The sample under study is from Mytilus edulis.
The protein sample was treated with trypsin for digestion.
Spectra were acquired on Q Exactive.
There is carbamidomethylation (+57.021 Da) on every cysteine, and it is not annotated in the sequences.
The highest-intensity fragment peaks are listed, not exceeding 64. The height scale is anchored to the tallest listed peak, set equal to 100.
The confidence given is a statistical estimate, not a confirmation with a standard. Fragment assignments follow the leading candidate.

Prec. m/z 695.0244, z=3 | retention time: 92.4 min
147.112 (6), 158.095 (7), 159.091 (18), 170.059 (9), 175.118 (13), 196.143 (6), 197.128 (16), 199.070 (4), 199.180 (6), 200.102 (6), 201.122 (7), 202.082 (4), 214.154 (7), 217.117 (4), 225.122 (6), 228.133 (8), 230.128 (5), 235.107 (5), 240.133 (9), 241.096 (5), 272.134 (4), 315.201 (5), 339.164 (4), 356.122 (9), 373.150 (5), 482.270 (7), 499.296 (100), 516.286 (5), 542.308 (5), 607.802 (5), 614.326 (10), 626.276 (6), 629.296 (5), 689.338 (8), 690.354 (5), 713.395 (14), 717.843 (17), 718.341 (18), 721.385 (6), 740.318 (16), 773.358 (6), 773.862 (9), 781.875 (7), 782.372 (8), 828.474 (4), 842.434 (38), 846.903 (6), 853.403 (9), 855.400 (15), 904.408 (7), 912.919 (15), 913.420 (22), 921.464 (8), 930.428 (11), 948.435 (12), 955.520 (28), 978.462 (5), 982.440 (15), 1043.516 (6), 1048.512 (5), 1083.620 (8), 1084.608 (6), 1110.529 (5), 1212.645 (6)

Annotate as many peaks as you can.
y1+ +R = 175.118 | y4+ +PIN = 499.296 | y5+ +D = 614.326 | y6+ +V = 713.395 | y7+ +E = 842.434 | y8+ +I = 955.520 | y9+ +K = 1083.620 | y9++ = 542.308 | y10+ +E = 1212.645 | y16++ = 921.464 | y1-NH3+ = 158.095 | y2-NH3+ = 272.134 | y4-NH3+ = 482.270 | b2-NH3+ = 225.122 | b3-H2O+ = 339.164 | b6-NH3+ = 626.276 | b7-H2O+ = 740.318 | b8-H2O+ = 853.403 | b9-H2O+ = 982.440 | b10-H2O+ = 1110.529 | a2+ = 214.154 | p-NH3+++ = 689.338 | int. IN = 228.133

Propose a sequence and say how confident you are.
QLDTNADLEKIEVDPINR - 0.99

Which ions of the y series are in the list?
y1, y4, y5, y6, y7, y8, y9, y10 and y16.

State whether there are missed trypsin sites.
The count is 1, after K10.